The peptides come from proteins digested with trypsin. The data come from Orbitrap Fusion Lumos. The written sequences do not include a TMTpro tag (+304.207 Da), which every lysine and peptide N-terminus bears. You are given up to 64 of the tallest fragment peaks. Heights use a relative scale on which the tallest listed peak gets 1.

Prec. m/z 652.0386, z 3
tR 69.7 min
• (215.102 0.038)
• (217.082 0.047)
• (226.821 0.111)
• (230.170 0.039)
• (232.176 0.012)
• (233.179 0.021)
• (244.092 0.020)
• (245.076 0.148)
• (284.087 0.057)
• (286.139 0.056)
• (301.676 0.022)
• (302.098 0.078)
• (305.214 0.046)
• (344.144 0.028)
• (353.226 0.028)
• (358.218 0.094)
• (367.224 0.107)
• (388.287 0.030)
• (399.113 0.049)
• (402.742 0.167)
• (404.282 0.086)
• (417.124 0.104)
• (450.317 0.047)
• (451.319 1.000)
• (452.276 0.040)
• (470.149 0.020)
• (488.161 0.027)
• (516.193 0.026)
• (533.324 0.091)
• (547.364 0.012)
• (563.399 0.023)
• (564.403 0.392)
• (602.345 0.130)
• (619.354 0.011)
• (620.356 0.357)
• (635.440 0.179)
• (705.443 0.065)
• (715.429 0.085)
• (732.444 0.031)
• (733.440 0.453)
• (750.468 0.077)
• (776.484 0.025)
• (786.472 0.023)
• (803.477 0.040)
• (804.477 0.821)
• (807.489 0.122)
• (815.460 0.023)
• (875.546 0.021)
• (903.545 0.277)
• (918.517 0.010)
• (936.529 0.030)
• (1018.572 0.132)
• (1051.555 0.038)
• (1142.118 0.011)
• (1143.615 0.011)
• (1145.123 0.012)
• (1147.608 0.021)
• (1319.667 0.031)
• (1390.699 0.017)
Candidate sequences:
* VESLAVDEGDAIK [near certain, 99%]
Chemical formula: C73[13C]14H146N16[15N]4O29; Monoisotopic mass: 1953.0916 Da; Mass error: +1.2 ppm; Bonds covered: 12 of 12; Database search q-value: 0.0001; Order taken from the database: none
Fragment assignments: y1 (451.319); y2 (564.403); y3 (635.440); y4 (750.468); y5 (807.489); y6 (936.529); y7 (1051.555); b1 (404.282); b2 (533.324); b3 (620.356); b4 (733.440); b5 (804.477); b6 (903.545); b7 (1018.572); b8 (1147.608); b10 (1319.667); b11 (1390.699); y4-17^2 (367.224); y6-18 (918.517); b3-18 (602.345); b4-18 (715.429); b5-18 (786.472); a4 (705.443); a5 (776.484); a6 (875.546); internal VD (215.102); internal ES (217.082); internal GDA (244.092); internal DE (245.076); internal DEG-18 (284.087); internal AVD (286.139); internal DEG (302.098); internal VDE (344.144); internal DEGD (417.124); tag ion (305.214)